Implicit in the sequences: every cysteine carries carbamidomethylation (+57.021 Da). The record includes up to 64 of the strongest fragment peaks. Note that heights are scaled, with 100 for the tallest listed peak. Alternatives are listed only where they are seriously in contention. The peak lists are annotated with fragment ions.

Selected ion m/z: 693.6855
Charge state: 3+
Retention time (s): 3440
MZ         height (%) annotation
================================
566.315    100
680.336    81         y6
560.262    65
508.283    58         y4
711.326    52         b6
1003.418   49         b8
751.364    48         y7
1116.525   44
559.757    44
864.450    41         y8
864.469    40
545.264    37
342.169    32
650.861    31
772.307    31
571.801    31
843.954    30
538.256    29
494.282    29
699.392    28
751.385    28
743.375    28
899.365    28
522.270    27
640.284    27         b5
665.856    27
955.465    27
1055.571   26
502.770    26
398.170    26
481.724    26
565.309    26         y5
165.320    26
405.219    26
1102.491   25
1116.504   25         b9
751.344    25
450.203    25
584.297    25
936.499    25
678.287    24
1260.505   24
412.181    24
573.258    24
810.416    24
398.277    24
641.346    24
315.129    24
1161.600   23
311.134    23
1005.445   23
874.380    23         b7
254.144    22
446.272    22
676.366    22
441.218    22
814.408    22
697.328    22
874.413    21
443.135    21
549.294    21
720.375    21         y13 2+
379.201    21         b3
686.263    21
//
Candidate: QHICTAYELVLADGSFVR
Assignment confidence: very high, 99%
Modified residues: only the fixed ones; Elemental formula: C92H143N25O28S; Monoisotopic mass: 2078.0255 Da; Mass error: +4.4 ppm; Intensity explained: 24%; Bond coverage: 11 of 17; Organism: Homo sapiens; Cleavage: one end was not made by the enzyme; Residues whose order the peaks leave open: Q1-I3, C4-T5, S15-R18

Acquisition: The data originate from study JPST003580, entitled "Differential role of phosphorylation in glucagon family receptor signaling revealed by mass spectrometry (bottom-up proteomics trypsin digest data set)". The sample analysed here came from Homo sapiens. Recorded for this sample: strain: FreeStyle 293-F; material: cells; treatment: vehicle (DMSO); time: 10 min. The peptides come from proteins digested with trypsin.